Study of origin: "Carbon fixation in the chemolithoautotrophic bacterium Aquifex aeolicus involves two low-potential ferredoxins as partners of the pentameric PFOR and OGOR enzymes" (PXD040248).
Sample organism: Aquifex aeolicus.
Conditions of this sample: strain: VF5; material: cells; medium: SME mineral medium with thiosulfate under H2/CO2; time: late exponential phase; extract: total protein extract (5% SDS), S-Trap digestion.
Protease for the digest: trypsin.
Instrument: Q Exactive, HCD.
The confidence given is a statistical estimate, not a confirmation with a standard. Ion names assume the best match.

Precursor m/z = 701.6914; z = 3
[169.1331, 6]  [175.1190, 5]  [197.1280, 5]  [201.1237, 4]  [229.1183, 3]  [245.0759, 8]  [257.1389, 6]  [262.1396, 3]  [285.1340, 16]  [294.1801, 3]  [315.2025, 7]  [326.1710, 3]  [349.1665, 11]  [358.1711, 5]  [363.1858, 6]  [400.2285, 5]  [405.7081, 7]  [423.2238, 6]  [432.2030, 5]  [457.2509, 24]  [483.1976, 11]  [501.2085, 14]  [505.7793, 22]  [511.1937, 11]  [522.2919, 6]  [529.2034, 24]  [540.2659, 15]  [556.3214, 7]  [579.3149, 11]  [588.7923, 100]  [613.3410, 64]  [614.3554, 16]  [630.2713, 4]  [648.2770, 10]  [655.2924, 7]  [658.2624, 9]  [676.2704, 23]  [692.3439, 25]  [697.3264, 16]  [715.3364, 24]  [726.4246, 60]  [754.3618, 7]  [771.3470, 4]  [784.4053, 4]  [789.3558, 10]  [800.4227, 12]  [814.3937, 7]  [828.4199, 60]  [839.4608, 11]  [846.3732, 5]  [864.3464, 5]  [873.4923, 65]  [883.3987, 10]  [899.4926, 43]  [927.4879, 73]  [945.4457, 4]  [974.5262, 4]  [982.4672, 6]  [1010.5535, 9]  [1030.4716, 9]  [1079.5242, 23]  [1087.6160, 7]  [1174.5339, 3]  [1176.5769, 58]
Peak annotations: int. VP-CO 169.1331, int. VP 197.1280, int. VE-CO 201.1237, int. VE 229.1183, y2 262.1396, int. VPP 294.1801, int. PVE 326.1710, b6-H2O^2 349.1665, b6^2 358.1711, y3 363.1858, b7-H2O^2 405.7081, int. PPVE 423.2238, int. PPVEV 522.2919, y9^2 540.2659, y10^2 588.7923, y5 655.2924, b6-H2O 697.3264, b6 715.3364, y6 754.3618, a7 800.4227, b7 828.4199, y7 883.3987, a8 899.4926, b8 927.4879, y8 982.4672, y9 1079.5242, y10 1176.5769
Proposed peptides: {"RAEQETLVPPVEVYETDK": "secure, 99%"}
Modified residues: none
Chemical formula: C92H147N23O33
Error: -0.4 ppm
Bonds covered: 10 of 17
Protein match: Small heat shock protein (Class I) (hspC, O67316)
Position in protein: 33-50
Neutral mass: 2102.052 Da
Further peaks fit a co-eluting peptide: EDFHFIGVGPAGR [z=2] - y1 175.1190, b2 245.0759, y4 400.2285, y5 457.2509, b4 529.2034, y6 556.3214, y7 613.3410, b5 676.2704, y8 726.4246, b6 789.3558, b7 846.3732, y9 873.4923, b8 945.4457, y10 1010.5535